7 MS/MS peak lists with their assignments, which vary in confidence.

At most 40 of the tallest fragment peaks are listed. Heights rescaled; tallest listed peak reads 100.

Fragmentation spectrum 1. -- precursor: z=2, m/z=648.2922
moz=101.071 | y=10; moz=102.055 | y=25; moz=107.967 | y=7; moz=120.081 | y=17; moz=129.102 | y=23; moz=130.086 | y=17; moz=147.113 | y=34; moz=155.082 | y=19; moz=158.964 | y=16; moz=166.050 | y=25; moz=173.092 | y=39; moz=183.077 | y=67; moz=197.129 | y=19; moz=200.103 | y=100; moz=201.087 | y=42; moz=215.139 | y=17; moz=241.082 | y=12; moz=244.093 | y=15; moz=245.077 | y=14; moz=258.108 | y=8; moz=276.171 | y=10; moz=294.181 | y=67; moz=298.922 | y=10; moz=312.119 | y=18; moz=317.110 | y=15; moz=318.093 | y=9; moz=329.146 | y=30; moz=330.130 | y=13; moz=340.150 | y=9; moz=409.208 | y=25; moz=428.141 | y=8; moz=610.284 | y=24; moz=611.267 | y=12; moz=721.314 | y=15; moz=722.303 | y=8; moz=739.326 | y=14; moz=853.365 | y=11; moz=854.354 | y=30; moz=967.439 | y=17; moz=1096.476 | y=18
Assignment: AQEIDQSN[Deamidated]DFK - 85%; else AQEIDQ[Deamidated]SNDFK - 15%
Chemical formula: C54H82N14O23
Calculated mass: 1294.5677 Da
Error: +1.6 ppm
Share of listed intensity explained: 66%
Bond coverage: 8 of 10
Neutral mass: 1294.570 Da
Peak labels, assuming the first:
moz=101.071 | y=10 | label=Imm-Q; moz=102.055 | y=25 | label=Imm-E; moz=107.967 | y=7 | label=unassigned; moz=120.081 | y=17 | label=Imm-F; moz=129.102 | y=23 | label=y1-H2O; moz=130.086 | y=17 | label=y1-NH3; moz=147.113 | y=34 | label=y1; moz=155.082 | y=19 | label=unassigned; moz=158.964 | y=16 | label=unassigned; moz=166.050 | y=25 | label=unassigned; moz=173.092 | y=39 | label=unassigned; moz=183.077 | y=67 | label=b2-NH3; moz=197.129 | y=19 | label=unassigned; moz=200.103 | y=100 | label=b2; moz=201.087 | y=42 | label=unassigned; moz=215.139 | y=17 | label=unassigned; moz=241.082 | y=12 | label=unassigned; moz=244.093 | y=15 | label=int(DQ); moz=245.077 | y=14 | label=unassigned; moz=258.108 | y=8 | label=int(QE); moz=276.171 | y=10 | label=y2-H2O; moz=294.181 | y=67 | label=y2; moz=298.922 | y=10 | label=unassigned; moz=312.119 | y=18 | label=b3-NH3; moz=317.110 | y=15 | label=unassigned; moz=318.093 | y=9 | label=int(SN[Deamidated]D); moz=329.146 | y=30 | label=b3; moz=330.130 | y=13 | label=unassigned; moz=340.150 | y=9 | label=unassigned; moz=409.208 | y=25 | label=y3; moz=428.141 | y=8 | label=unassigned; moz=610.284 | y=24 | label=unassigned; moz=611.267 | y=12 | label=y5; moz=721.314 | y=15 | label=y6-H2O; moz=722.303 | y=8 | label=y6-NH3; moz=739.326 | y=14 | label=y6; moz=853.365 | y=11 | label=unassigned; moz=854.354 | y=30 | label=y7; moz=967.439 | y=17 | label=y8; moz=1096.476 | y=18 | label=y9

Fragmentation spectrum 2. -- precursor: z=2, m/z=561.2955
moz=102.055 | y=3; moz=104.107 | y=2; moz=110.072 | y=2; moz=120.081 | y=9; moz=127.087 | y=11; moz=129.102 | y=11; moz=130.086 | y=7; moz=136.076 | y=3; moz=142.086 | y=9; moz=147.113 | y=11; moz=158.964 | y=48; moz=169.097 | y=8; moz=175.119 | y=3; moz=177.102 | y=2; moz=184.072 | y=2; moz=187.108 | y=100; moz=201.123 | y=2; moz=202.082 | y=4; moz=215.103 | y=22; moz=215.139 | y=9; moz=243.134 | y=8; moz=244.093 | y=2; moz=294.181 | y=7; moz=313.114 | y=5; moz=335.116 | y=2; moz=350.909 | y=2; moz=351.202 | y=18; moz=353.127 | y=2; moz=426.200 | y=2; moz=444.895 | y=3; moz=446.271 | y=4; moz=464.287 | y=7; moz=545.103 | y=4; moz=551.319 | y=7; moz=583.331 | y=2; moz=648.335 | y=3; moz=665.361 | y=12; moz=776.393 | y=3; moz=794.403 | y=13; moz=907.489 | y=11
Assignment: DVLENSLGFK - 99%
Chemical formula: C50H80N12O17
Calculated mass: 1120.5764 Da
Error: +0.0 ppm
Share of listed intensity explained: 70%
Bond coverage: 8 of 9
Neutral mass: 1120.576 Da
Peak labels:
moz=102.055 | y=3 | label=Imm-E; moz=104.107 | y=2 | label=unassigned; moz=110.072 | y=2 | label=unassigned; moz=120.081 | y=9 | label=Imm-F; moz=127.087 | y=11 | label=unassigned; moz=129.102 | y=11 | label=y1-H2O; moz=130.086 | y=7 | label=y1-NH3; moz=136.076 | y=3 | label=unassigned; moz=142.086 | y=9 | label=unassigned; moz=147.113 | y=11 | label=y1; moz=158.964 | y=48 | label=unassigned; moz=169.097 | y=8 | label=unassigned; moz=175.119 | y=3 | label=unassigned; moz=177.102 | y=2 | label=unassigned; moz=184.072 | y=2 | label=int(NS-H2O); moz=187.108 | y=100 | label=a2; moz=201.123 | y=2 | label=int(SL); moz=202.082 | y=4 | label=int(NS); moz=215.103 | y=22 | label=b2; moz=215.139 | y=9 | label=int(LE-CO); moz=243.134 | y=8 | label=int(LE); moz=244.093 | y=2 | label=int(EN); moz=294.181 | y=7 | label=y2; moz=313.114 | y=5 | label=unassigned; moz=335.116 | y=2 | label=unassigned; moz=350.909 | y=2 | label=unassigned; moz=351.202 | y=18 | label=y3; moz=353.127 | y=2 | label=unassigned; moz=426.200 | y=2 | label=unassigned; moz=444.895 | y=3 | label=unassigned; moz=446.271 | y=4 | label=unassigned; moz=464.287 | y=7 | label=y4; moz=545.103 | y=4 | label=unassigned; moz=551.319 | y=7 | label=y5; moz=583.331 | y=2 | label=unassigned; moz=648.335 | y=3 | label=y6-NH3; moz=665.361 | y=12 | label=y6; moz=776.393 | y=3 | label=y7-H2O; moz=794.403 | y=13 | label=y7; moz=907.489 | y=11 | label=y8

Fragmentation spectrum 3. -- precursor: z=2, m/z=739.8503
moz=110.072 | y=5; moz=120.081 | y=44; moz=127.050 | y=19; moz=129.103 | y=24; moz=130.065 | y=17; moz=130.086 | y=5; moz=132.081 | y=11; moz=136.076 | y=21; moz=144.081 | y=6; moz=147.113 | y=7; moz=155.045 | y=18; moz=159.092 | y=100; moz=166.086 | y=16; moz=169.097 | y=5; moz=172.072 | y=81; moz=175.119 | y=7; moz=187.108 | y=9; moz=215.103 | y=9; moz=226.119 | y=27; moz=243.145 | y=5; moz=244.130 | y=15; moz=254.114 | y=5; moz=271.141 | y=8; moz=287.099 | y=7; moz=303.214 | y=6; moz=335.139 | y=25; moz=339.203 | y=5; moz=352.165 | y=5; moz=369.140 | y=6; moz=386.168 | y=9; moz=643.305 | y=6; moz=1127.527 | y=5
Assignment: GNVDVDKLNGDWF - 90%
Chemical formula: C66H95N17O22
Calculated mass: 1477.6838 Da
Error: +1.5 ppm
Share of listed intensity explained: 64%
Bond coverage: 5 of 12
Neutral mass: 1477.686 Da
Peak labels:
moz=110.072 | y=5 | label=unassigned; moz=120.081 | y=44 | label=Imm-F; moz=127.050 | y=19 | label=unassigned; moz=129.103 | y=24 | label=unassigned; moz=130.065 | y=17 | label=unassigned; moz=130.086 | y=5 | label=unassigned; moz=132.081 | y=11 | label=unassigned; moz=136.076 | y=21 | label=unassigned; moz=144.081 | y=6 | label=unassigned; moz=147.113 | y=7 | label=unassigned; moz=155.045 | y=18 | label=b2-NH3; moz=159.092 | y=100 | label=Imm-W; moz=166.086 | y=16 | label=y1; moz=169.097 | y=5 | label=unassigned; moz=172.072 | y=81 | label=b2; moz=175.119 | y=7 | label=unassigned; moz=187.108 | y=9 | label=int(VD-CO); moz=215.103 | y=9 | label=int(VD); moz=226.119 | y=27 | label=unassigned; moz=243.145 | y=5 | label=a3; moz=244.130 | y=15 | label=int(DK); moz=254.114 | y=5 | label=b3-NH3; moz=271.141 | y=8 | label=b3; moz=287.099 | y=7 | label=int(NGD); moz=303.214 | y=6 | label=unassigned; moz=335.139 | y=25 | label=unassigned; moz=339.203 | y=5 | label=unassigned; moz=352.165 | y=5 | label=y2; moz=369.140 | y=6 | label=b4-NH3; moz=386.168 | y=9 | label=b4; moz=643.305 | y=6 | label=unassigned; moz=1127.527 | y=5 | label=b11

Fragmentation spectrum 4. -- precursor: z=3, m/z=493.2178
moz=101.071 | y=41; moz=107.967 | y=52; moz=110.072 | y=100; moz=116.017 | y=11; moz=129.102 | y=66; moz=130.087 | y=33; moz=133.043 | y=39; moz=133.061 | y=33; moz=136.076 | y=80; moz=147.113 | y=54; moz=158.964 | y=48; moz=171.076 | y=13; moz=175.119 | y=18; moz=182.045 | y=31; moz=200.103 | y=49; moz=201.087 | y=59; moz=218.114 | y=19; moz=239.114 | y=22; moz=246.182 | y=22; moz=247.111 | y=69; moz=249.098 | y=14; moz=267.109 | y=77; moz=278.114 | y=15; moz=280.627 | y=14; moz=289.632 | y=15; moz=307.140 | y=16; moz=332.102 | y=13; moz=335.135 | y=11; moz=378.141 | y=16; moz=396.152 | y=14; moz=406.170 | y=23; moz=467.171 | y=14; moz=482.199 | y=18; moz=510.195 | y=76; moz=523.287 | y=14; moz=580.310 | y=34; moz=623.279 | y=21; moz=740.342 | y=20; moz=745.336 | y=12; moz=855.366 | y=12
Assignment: HEQ[Deamidated]NIDC[Carbamidomethyl]GGGYVK - 98%
Chemical formula: C61H92N18O23S
Calculated mass: 1476.6303 Da
Error: +0.8 ppm
Share of listed intensity explained: 59%
Bond coverage: 9 of 12
Neutral mass: 1476.632 Da
Peak labels:
moz=101.071 | y=41 | label=unassigned; moz=107.967 | y=52 | label=unassigned; moz=110.072 | y=100 | label=Imm-H; moz=116.017 | y=11 | label=unassigned; moz=129.102 | y=66 | label=y1-H2O; moz=130.087 | y=33 | label=y1-NH3; moz=133.043 | y=39 | label=Imm-C(cam); moz=133.061 | y=33 | label=unassigned; moz=136.076 | y=80 | label=Imm-Y; moz=147.113 | y=54 | label=y1; moz=158.964 | y=48 | label=unassigned; moz=171.076 | y=13 | label=unassigned; moz=175.119 | y=18 | label=unassigned; moz=182.045 | y=31 | label=unassigned; moz=200.103 | y=49 | label=unassigned; moz=201.087 | y=59 | label=unassigned; moz=218.114 | y=19 | label=unassigned; moz=239.114 | y=22 | label=a2; moz=246.182 | y=22 | label=y2; moz=247.111 | y=69 | label=unassigned; moz=249.098 | y=14 | label=b2-H2O; moz=267.109 | y=77 | label=b2; moz=278.114 | y=15 | label=int(GGY); moz=280.627 | y=14 | label=unassigned; moz=289.632 | y=15 | label=unassigned; moz=307.140 | y=16 | label=unassigned; moz=332.102 | y=13 | label=int(C[Carbamidomethyl]GGG); moz=335.135 | y=11 | label=int(GGGY); moz=378.141 | y=16 | label=b3-H2O; moz=396.152 | y=14 | label=b3; moz=406.170 | y=23 | label=unassigned; moz=467.171 | y=14 | label=unassigned; moz=482.199 | y=18 | label=a4; moz=510.195 | y=76 | label=b4; moz=523.287 | y=14 | label=y5; moz=580.310 | y=34 | label=y6; moz=623.279 | y=21 | label=b5; moz=740.342 | y=20 | label=y7; moz=745.336 | y=12 | label=unassigned; moz=855.366 | y=12 | label=y8

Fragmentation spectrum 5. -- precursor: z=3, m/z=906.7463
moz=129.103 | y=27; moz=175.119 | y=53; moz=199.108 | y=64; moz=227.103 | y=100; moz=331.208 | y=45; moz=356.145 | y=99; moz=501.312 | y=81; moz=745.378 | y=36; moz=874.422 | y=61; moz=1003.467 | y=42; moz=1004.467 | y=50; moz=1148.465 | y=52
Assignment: TDSC[Carbamidomethyl]SSHPLYVPEELEEEDAVGVR - 90%
Chemical formula: C114H176N30O45S
Calculated mass: 2717.2127 Da
Error: +1.6 ppm
Share of listed intensity explained: 96%
Bond coverage: 7 of 23
Neutral mass: 2717.217 Da
Peak labels:
moz=129.103 | y=27 | label=unassigned; moz=175.119 | y=53 | label=y1; moz=199.108 | y=64 | label=int(PE-CO); moz=227.103 | y=100 | label=int(PE); moz=331.208 | y=45 | label=y3; moz=356.145 | y=99 | label=int(PEE); moz=501.312 | y=81 | label=y5; moz=745.378 | y=36 | label=y7; moz=874.422 | y=61 | label=y8; moz=1003.467 | y=42 | label=y9; moz=1004.467 | y=50 | label=y9 iso1; moz=1148.465 | y=52 | label=b10

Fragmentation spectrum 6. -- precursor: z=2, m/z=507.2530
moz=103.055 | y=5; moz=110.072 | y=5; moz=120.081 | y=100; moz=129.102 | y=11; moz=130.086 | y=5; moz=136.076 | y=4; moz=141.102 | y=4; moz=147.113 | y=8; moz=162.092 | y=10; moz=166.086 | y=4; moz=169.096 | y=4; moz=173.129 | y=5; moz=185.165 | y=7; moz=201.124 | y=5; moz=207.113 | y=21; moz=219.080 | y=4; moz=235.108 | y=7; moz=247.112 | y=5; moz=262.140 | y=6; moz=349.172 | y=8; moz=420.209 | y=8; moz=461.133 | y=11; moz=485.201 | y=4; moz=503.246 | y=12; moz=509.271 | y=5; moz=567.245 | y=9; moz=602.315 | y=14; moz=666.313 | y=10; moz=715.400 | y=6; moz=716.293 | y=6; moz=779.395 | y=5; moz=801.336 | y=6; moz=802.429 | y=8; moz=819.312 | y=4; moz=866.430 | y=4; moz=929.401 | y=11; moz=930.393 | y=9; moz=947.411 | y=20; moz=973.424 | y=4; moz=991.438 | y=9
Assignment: FSIVM[Oxidation]ASDK - 99%
Chemical formula: C44H72N10O15S
Calculated mass: 1012.4899 Da
Error: +1.5 ppm
Share of listed intensity explained: 67%
Bond coverage: 8 of 8
Neutral mass: 1012.491 Da
Peak labels:
moz=103.055 | y=5 | label=unassigned; moz=110.072 | y=5 | label=unassigned; moz=120.081 | y=100 | label=Imm-F; moz=129.102 | y=11 | label=y1-H2O; moz=130.086 | y=5 | label=y1-NH3; moz=136.076 | y=4 | label=unassigned; moz=141.102 | y=4 | label=unassigned; moz=147.113 | y=8 | label=y1; moz=162.092 | y=10 | label=unassigned; moz=166.086 | y=4 | label=unassigned; moz=169.096 | y=4 | label=unassigned; moz=173.129 | y=5 | label=int(SI-CO); moz=185.165 | y=7 | label=unassigned; moz=201.124 | y=5 | label=int(SI); moz=207.113 | y=21 | label=a2; moz=219.080 | y=4 | label=int(M[Oxidation]A); moz=235.108 | y=7 | label=b2; moz=247.112 | y=5 | label=int(VM[Oxidation]); moz=262.140 | y=6 | label=y2; moz=349.172 | y=8 | label=y3; moz=420.209 | y=8 | label=y4; moz=461.133 | y=11 | label=unassigned; moz=485.201 | y=4 | label=unassigned; moz=503.246 | y=12 | label=y5-CH4SO; moz=509.271 | y=5 | label=unassigned; moz=567.245 | y=9 | label=y5; moz=602.315 | y=14 | label=y6-CH4SO; moz=666.313 | y=10 | label=y6; moz=715.400 | y=6 | label=y7-CH4SO; moz=716.293 | y=6 | label=unassigned; moz=779.395 | y=5 | label=y7; moz=801.336 | y=6 | label=unassigned; moz=802.429 | y=8 | label=y8-CH4SO; moz=819.312 | y=4 | label=unassigned; moz=866.430 | y=4 | label=y8; moz=929.401 | y=11 | label=unassigned; moz=930.393 | y=9 | label=unassigned; moz=947.411 | y=20 | label=unassigned; moz=973.424 | y=4 | label=unassigned; moz=991.438 | y=9 | label=unassigned

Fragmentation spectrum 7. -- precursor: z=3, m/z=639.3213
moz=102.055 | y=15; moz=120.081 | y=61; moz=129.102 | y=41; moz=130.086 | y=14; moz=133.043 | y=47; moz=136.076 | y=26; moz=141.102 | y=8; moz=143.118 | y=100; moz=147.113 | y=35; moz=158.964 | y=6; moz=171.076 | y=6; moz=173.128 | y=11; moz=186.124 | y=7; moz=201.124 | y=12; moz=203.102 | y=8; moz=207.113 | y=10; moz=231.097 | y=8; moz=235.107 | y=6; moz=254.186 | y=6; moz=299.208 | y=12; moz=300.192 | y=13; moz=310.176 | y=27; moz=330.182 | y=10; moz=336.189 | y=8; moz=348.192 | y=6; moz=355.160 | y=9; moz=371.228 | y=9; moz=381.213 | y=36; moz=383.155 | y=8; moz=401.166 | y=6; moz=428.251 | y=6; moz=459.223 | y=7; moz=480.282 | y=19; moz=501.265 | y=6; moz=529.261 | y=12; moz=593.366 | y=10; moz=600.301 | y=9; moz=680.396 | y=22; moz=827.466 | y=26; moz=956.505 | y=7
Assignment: IK[Carboxymethyl]ENGVC[Carbamidomethyl]TEFSLVAYK - 70%
Neutral mass: 1914.942 Da
Peak labels:
moz=102.055 | y=15 | label=Imm-E; moz=120.081 | y=61 | label=Imm-F; moz=129.102 | y=41 | label=y1-H2O; moz=130.086 | y=14 | label=y1-NH3; moz=133.043 | y=47 | label=Imm-C(cam); moz=136.076 | y=26 | label=Imm-Y; moz=141.102 | y=8 | label=unassigned; moz=143.118 | y=100 | label=unassigned; moz=147.113 | y=35 | label=y1; moz=158.964 | y=6 | label=unassigned; moz=171.076 | y=6 | label=unassigned; moz=173.128 | y=11 | label=int(SL-CO); moz=186.124 | y=7 | label=unassigned; moz=201.124 | y=12 | label=int(SL); moz=203.102 | y=8 | label=int(TE-CO); moz=207.113 | y=10 | label=int(FS-CO); moz=231.097 | y=8 | label=int(TE); moz=235.107 | y=6 | label=int(FS); moz=254.186 | y=6 | label=unassigned; moz=299.208 | y=12 | label=unassigned; moz=300.192 | y=13 | label=b2; moz=310.176 | y=27 | label=y2; moz=330.182 | y=10 | label=int(FSL-H2O); moz=336.189 | y=8 | label=unassigned; moz=348.192 | y=6 | label=int(FSL); moz=355.160 | y=9 | label=unassigned; moz=371.228 | y=9 | label=int(SLVA); moz=381.213 | y=36 | label=y3; moz=383.155 | y=8 | label=unassigned; moz=401.166 | y=6 | label=unassigned; moz=428.251 | y=6 | label=unassigned; moz=459.223 | y=7 | label=unassigned; moz=480.282 | y=19 | label=y4; moz=501.265 | y=6 | label=unassigned; moz=529.261 | y=12 | label=unassigned; moz=593.366 | y=10 | label=y5; moz=600.301 | y=9 | label=b5; moz=680.396 | y=22 | label=y6; moz=827.466 | y=26 | label=y7; moz=956.505 | y=7 | label=y8

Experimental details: The analysed material came from Rattus norvegicus. Proteolysis was carried out with trypsin.